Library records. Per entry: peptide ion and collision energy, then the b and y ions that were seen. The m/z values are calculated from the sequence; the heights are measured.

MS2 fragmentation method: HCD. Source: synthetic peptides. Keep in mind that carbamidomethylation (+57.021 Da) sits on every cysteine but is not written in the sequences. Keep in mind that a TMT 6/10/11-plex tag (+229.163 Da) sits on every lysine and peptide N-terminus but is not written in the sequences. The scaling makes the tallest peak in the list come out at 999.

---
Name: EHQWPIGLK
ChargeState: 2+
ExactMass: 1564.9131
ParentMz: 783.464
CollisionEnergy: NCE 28
mz_values: [359.213, 376.276, 489.360, 496.272, 546.381, 604.361, 624.330, 659.465, 756.518, 810.410, 907.462, 942.597, 1020.546, 1070.656, 1077.568, 1190.652, 1207.715]
intensity_values: [220, 260, 40, 210, 290, 150, 470, 50, 999, 639, 40, 360, 130, 100, 30, 120, 140]
ann: ["b1", "y1", "y2", "b2", "y3", "y8++", "b3", "y4", "y5", "b4", "b5", "y6", "b6", "y7", "b7", "b8", "y8"]

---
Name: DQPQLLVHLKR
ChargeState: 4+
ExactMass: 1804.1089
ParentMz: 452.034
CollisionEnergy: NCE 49
mz_values: [175.119, 261.511, 266.692, 323.234, 345.197, 391.764, 441.298, 473.256, 497.840, 532.377, 554.382, 570.308, 618.411, 645.461, 698.367, 782.520, 881.588]
intensity_values: [220, 10, 20, 40, 999, 130, 120, 909, 140, 20, 80, 70, 10, 30, 60, 30, 10]
ann: ["y1", "y4+++", "y2++", "y3++", "b1", "y4++", "y5++", "b2", "y6++", "y2", "y7++", "b3", "y8++", "y3", "b4", "y4", "y5"]

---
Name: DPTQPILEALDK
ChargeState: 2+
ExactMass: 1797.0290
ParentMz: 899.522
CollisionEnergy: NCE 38
mz_values: [345.197, 376.276, 442.250, 491.303, 543.298, 604.387, 671.356, 675.424, 768.409, 804.466, 881.493, 917.551, 994.577, 1030.635, 1123.620, 1127.687, 1194.657, 1255.746, 1307.741, 1422.768, 1453.846]
intensity_values: [999, 729, 40, 150, 130, 100, 310, 170, 30, 90, 70, 100, 40, 20, 50, 240, 30, 10, 10, 30, 70]
ann: ["b1", "y1", "b2", "y2", "b3", "y3", "b4", "y4", "b5", "y5", "b6", "y6", "b7", "y7", "b8", "y8", "b9", "y9", "b10", "b11", "y11"]

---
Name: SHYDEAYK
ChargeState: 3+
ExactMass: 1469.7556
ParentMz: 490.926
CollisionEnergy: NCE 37
mz_values: [227.634, 309.166, 317.202, 366.679, 376.276, 431.201, 454.261, 539.339, 610.376, 617.324, 732.351, 739.419, 854.446, 861.394]
intensity_values: [110, 50, 240, 999, 589, 290, 929, 629, 390, 80, 240, 160, 180, 120]
ann: ["b2++", "b3++", "b1", "b4++", "y1", "b5++", "b2", "y2", "y3", "b3", "b4", "y4", "y5", "b5"]

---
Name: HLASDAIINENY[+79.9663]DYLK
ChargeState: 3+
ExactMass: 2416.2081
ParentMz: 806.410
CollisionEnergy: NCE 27
mz_values: [376.276, 377.208, 412.727, 469.269, 480.313, 489.360, 525.811, 551.350, 562.765, 582.832, 627.286, 647.354, 652.423, 684.308, 704.375, 740.850, 753.409, 767.450, 824.446, 825.890, 883.403, 937.530, 1010.480, 1050.615, 1124.523, 1164.657, 1293.700, 1367.608, 1480.692]
intensity_values: [999, 290, 799, 519, 40, 509, 170, 40, 150, 110, 90, 210, 270, 220, 60, 130, 220, 430, 480, 130, 130, 729, 220, 440, 270, 140, 60, 180, 50]
ann: ["y1", "b5++", "b6++", "b7++", "b2", "y2", "b8++", "b3", "y6++", "b9++", "y7++", "b10++", "y3", "y8++", "b11++", "y9++", "b5", "y4", "b6", "b12++", "b13++", "b7", "y5", "b8", "y6", "b9", "b10", "y8", "y9"]

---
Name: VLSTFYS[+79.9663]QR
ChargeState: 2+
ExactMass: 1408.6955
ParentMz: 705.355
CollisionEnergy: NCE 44
mz_values: [175.119, 303.178, 329.239, 442.323, 529.355, 630.402, 777.471]
intensity_values: [929, 250, 999, 549, 529, 480, 210]
ann: ["y1", "y2", "b1", "b2", "b3", "b4", "b5"]

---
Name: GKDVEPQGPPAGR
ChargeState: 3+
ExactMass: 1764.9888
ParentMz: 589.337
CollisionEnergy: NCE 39
mz_values: [175.119, 232.140, 249.145, 287.192, 303.178, 322.728, 380.242, 400.230, 429.776, 494.297, 497.283, 542.824, 554.305, 606.853, 635.364, 682.363, 759.477, 779.416, 796.446, 858.545, 908.458, 987.588, 1007.527, 1122.554]
intensity_values: [260, 40, 10, 40, 10, 20, 999, 100, 170, 500, 170, 110, 300, 130, 200, 90, 140, 559, 30, 30, 70, 80, 190, 30]
ann: ["y1", "y2", "y5++", "b1", "y3", "b2++", "b3++", "y4", "b4++", "b5++", "y5", "b6++", "y6", "b7++", "b8++", "y7", "b3", "y8", "b12++", "b4", "y9", "b5", "y10", "y11"]

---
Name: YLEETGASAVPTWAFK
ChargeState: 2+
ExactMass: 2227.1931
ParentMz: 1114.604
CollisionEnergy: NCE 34
mz_values: [376.276, 393.234, 506.318, 523.344, 594.381, 635.360, 764.403, 780.461, 865.450, 881.508, 922.472, 978.561, 993.509, 1077.629, 1080.541, 1148.667, 1151.578, 1235.699, 1250.647, 1306.736, 1363.757, 1448.747, 1464.805, 1593.847, 1705.864, 1722.890, 1835.974]
intensity_values: [380, 340, 230, 370, 280, 290, 260, 130, 150, 40, 110, 999, 190, 120, 180, 70, 300, 110, 539, 30, 70, 20, 60, 30, 10, 20, 10]
ann: ["y1", "b1", "b2", "y2", "y3", "b3", "b4", "y4", "b5", "y5", "b6", "y6", "b7", "y7", "b8", "y8", "b9", "y9", "b10", "y10", "y11", "b12", "y12", "y13", "b14", "y14", "y15"]